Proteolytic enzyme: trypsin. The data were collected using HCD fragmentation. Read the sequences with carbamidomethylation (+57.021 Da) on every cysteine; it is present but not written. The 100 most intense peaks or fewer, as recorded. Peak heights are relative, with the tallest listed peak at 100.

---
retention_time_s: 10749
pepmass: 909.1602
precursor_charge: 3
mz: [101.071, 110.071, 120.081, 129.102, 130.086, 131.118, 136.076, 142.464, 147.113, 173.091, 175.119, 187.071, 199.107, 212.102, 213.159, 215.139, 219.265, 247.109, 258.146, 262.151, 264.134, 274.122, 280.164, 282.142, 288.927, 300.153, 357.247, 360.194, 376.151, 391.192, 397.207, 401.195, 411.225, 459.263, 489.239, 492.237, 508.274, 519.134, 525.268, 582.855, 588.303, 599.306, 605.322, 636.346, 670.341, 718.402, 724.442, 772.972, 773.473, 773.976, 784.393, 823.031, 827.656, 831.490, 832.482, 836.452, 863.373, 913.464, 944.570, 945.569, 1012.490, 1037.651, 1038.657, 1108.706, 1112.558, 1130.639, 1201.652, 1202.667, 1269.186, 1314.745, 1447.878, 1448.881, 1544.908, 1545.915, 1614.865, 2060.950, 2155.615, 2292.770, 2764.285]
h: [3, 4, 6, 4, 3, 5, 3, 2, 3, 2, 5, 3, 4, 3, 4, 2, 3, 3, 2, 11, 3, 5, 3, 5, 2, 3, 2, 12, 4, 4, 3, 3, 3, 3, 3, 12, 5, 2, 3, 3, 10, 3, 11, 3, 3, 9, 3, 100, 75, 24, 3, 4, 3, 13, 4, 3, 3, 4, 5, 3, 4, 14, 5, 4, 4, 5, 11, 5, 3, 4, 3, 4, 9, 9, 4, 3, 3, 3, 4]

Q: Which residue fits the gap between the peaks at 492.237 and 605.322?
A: The step is 113.085; leucine or isoleucine (L/I) has residue mass 113.084 and matches it.

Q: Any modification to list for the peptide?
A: Yes, the peptide is modified: oxidation on M3.

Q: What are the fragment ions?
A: 175.119 (y1 +R); 262.151 (y2 +S); 391.192 (y3 +E); 492.237 (y4 +T); 605.322 (y5 +L); 718.402 (y6 +L); 831.490 (y7 +I); 944.570 (y8 +I); 1130.639 (y10 +DA); 1314.745 (y12 +LA); 213.159 (b2 +LV); 360.194 (b3 +M(ox)); 459.263 (b4 +V); 588.303 (b5 +E); 913.464 (b8 +PVE); 1112.558 (b10 +AQ); 282.142 (VEA-H2O internal); 300.153 (VEA internal); 376.151 (M(ox)VE internal); 397.207 (PVEA internal); 525.268 (PVEAQ internal); 101.071 (immonium Q); 945.569 (y8 M+1)

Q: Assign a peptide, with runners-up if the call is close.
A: LVM(ox)VEPVEAQPTTLADAIILLTESR
Confidence in the match: high, 99%

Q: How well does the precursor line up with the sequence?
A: The calculated value is m/z 909.1613, and the resulting error is -1.2 ppm.